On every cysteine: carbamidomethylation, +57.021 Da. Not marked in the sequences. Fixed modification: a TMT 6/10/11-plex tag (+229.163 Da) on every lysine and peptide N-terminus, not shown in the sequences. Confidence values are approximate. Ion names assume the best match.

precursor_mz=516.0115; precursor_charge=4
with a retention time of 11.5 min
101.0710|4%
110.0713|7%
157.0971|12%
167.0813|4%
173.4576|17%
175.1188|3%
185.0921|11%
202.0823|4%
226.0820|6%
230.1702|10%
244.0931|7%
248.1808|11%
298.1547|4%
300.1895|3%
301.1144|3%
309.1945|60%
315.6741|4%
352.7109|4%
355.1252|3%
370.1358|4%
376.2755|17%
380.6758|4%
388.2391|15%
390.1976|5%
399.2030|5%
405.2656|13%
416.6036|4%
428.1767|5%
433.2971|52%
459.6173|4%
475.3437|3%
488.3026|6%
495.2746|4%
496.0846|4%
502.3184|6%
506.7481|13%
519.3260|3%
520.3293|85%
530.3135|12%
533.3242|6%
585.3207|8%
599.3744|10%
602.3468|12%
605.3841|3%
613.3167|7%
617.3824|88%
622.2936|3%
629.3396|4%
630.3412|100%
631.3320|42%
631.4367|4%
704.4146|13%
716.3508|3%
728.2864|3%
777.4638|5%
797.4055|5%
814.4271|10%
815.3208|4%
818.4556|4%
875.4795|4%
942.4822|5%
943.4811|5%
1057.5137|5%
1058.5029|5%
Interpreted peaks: 376.2755 (y1); 433.2971 (y2); 520.3293 (y3); 617.3824 (y4); 309.1945 (y4 2+); 704.4146 (y5); 352.7109 (y5 2+); 818.4556 (y6); 875.4795 (y7); 716.3508 (y12 2+); 388.2391 (b2); 630.3412 (b4); 814.4271 (b6); 942.4822 (b7); 1057.5137 (b8); 502.3184 (y3-H2O); 599.3744 (y4-H2O); 300.1895 (y4-H2O 2+); 613.3167 (b4-NH3); 797.4055 (b6-NH3); 488.3026 (a3); 602.3468 (a4); 157.0971 (int. PS-CO); 167.0813 (int. PS-H2O); 185.0921 (int. PS); 202.0823 (int. NS); 244.0931 (int. QD); 301.1144 (int. Q(deam)GN); 428.1767 (int. PSQD); 101.0710 (Q immonium); 230.1702 (intact tag); 943.4811 (b7 iso1)
Putative peptide: GTQNPSQDQ(deam)GNSPSGK
Certainty: favoured
Not ruled out: GTQNPSQ(deam)DQGNSPSGK [outside chance]
The peaks do not settle the modification site.
Measured neutral mass: 2060.017 Da

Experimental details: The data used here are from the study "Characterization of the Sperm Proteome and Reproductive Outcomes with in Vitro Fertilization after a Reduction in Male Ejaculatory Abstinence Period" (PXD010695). The sample was taken from Homo sapiens. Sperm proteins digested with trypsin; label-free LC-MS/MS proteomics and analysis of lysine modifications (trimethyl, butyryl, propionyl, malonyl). Sample conditions: material: sperm from semen; clinical group: normal. Enzyme: trypsin. Acquisition: HCD on Orbitrap Fusion.